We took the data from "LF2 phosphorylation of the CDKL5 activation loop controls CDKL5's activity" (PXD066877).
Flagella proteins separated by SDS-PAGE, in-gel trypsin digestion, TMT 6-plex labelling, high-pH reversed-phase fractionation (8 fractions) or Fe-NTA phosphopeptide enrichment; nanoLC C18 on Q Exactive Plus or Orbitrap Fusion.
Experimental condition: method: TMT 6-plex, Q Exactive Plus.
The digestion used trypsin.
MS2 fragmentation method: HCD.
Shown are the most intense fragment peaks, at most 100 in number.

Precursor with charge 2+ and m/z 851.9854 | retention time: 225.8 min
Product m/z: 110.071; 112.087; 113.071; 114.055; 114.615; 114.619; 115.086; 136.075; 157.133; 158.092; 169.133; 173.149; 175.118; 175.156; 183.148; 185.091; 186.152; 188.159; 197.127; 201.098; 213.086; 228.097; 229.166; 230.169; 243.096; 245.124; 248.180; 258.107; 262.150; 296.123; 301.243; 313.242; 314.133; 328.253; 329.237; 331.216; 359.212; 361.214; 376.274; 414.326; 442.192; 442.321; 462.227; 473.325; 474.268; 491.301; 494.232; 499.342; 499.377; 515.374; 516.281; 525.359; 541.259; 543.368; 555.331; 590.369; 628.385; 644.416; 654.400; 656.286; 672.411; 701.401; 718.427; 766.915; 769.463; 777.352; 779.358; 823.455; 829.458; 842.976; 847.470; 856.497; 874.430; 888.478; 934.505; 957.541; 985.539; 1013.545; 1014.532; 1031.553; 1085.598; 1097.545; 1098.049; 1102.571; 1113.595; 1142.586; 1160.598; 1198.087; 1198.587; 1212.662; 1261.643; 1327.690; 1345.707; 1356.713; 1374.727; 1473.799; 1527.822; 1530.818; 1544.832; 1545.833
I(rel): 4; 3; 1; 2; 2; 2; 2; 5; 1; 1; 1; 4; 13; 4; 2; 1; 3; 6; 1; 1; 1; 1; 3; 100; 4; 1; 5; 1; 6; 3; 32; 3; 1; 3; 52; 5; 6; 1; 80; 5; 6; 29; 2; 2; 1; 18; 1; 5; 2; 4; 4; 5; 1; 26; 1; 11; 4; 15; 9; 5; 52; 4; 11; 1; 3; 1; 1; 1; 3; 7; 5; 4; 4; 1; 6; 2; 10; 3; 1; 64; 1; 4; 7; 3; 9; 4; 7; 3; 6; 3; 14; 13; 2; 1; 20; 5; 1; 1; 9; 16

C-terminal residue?
K, lysine.

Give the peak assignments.
185.091 is PS internal; 230.169 is whole tag; 258.107 is EQ internal; 296.123 is EPS-H2O internal; 301.243 is a1; 314.133 is EPS internal; 329.237 is b1; 376.274 is y1; 414.326 is a2; 442.192 is PSEQ internal; 442.321 is b2; 491.301 is y2; 515.374 is a3; 516.281 is y7++; 525.359 is b3-H2O; 541.259 is PSEQV internal; 543.368 is b3; 590.369 is y3; 644.416 is a4; 654.400 is b4-H2O; 656.286 is PSEQVD internal; 672.411 is b4; 701.401 is y4-NH3; 718.427 is y4; 769.463 is b5; 829.458 is y5-H2O; 842.976 is precursor-H2O++; 847.470 is y5; 856.497 is b6; 934.505 is y6; 957.541 is a7; 985.539 is b7; 1013.545 is y7-H2O; 1014.532 is y7-NH3; 1031.553 is y7; 1085.598 is a8; 1113.595 is b8; 1142.586 is y8-H2O; 1160.598 is y8; 1212.662 is b9; 1261.643 is y9; 1327.690 is b10; 1356.713 is y10-H2O; 1374.727 is y10

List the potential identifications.
(+229.16)-VLTEPSEQVDK(+229.16)
Estimated confidence: 99%
Also possible: none in contention

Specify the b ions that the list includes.
b1, b2, b3, b4, b5, b6, b7, b8, b9 and b10.